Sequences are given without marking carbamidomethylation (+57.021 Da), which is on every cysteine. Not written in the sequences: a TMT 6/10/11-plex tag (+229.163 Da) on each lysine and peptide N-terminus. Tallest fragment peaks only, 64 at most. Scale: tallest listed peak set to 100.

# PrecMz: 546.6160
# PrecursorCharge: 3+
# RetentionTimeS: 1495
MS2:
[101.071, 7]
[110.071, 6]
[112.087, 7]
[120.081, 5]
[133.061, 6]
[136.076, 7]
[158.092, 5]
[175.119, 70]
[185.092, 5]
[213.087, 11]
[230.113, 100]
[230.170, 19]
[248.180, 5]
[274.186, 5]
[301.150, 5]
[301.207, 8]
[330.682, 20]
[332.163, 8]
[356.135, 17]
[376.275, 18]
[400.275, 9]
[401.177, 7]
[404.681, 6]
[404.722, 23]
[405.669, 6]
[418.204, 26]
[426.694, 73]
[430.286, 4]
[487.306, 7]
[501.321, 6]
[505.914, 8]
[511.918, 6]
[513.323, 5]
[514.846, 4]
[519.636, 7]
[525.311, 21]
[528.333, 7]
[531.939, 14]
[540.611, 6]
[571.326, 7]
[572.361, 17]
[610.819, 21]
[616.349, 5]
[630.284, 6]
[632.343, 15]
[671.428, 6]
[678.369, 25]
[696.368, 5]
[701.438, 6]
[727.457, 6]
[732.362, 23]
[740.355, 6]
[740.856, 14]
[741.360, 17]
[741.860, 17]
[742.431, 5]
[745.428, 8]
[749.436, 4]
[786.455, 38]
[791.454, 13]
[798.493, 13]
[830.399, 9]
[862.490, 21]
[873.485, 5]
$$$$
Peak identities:
175.119,y1
418.204,y3
630.284,y5
830.399,y7
301.207,b1
400.275,b2
501.321,b3
572.361,b4
671.428,b5
158.092,y1-NH3
401.177,y3-NH3
540.611,precursor-H2O^3+
101.071,Q immonium
112.087,R-NH3 immonium
230.170,cleaved tag
What it could be:
- AVTAVDVTPDQDR with a sodium ion in place of a proton (+21.982 Da); the site is not settled 90%
Species: Oceanidesulfovibrio marinus
Measured neutral mass: 1636.826 Da

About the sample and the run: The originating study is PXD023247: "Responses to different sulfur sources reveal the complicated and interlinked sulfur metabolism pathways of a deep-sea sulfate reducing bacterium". Sample source (organism): Oceanidesulfovibrio marinus. Recorded for this sample: run type: fraction series; strain: CS1; material: cells. Peptides were produced with trypsin as the protease. Setup: Q Exactive Plus, HCD.